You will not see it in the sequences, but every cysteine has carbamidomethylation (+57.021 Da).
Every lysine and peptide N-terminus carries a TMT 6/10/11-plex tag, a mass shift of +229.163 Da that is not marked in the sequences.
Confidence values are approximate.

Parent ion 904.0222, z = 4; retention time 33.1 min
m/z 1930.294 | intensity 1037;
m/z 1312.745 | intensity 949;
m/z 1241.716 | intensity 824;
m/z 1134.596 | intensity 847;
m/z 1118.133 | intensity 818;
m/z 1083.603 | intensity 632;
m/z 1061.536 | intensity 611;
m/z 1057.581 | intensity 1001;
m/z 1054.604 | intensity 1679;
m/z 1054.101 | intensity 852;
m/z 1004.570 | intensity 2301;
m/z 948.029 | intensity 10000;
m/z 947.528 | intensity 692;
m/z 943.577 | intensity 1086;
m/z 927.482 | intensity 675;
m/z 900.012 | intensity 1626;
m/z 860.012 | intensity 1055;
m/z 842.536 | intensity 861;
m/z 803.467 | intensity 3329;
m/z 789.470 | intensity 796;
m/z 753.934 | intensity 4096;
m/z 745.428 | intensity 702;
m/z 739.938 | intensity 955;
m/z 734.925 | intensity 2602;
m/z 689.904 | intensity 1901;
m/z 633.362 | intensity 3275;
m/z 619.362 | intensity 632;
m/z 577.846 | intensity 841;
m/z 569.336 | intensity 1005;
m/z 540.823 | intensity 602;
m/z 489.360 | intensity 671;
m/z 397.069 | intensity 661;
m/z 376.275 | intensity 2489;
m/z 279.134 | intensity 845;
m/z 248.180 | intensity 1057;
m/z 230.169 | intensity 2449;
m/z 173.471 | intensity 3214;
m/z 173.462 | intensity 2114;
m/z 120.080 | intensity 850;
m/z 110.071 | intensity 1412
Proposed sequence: VLTWITHGQLQVLPTLDGVASEEYKK
Confidence: 0.99
Chemical formula: C158[13C]12H273N36[15N]3O46 | Calculated monoisotopic mass: 3612.0536 Da | Share of listed intensity explained: 73% | Cleavages seen: 14 of 25 | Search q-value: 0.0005 | Source protein: Nuclease-like protein (CTHT_0061690, G0SFD8) | Residues: 344-369 | Protein's organism: Chaetomium thermophilum
Ion assignments:
- 110.071: immonium H
- 230.169: intact tag
- 376.275: y1+
- 540.823: b7++
- 569.336: b8++
- 577.846: y5++
- 633.362: b9++
- 689.904: b10++
- 734.925: y9++
- 745.428: b11-NH3++
- 753.934: b11++
- 803.467: b12++
- 842.536: b5+
- 860.012: b13++
- 900.012: b14-NH3++
- 943.577: b6+
- 948.029: y13++
- 1004.570: y14++
- 1054.101: y15++
- 1054.604: y15++ iso1
- 1118.133: y16++
- 1241.716: y6+
- 1312.745: y7+

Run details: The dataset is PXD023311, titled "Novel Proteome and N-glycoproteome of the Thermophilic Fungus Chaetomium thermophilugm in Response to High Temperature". Sample: Thermochaetoides thermophila. The sample: strain: CGMCC 3.17990; material: mycelium; medium: CCM medium; time: 3 days growth; temperature: 30, 50 and 55 °C mixed in one TMT set; fraction: 2. The enzyme used for digestion was trypsin. Mass spectrometer: Q Exactive Plus. Fragmentation method: HCD.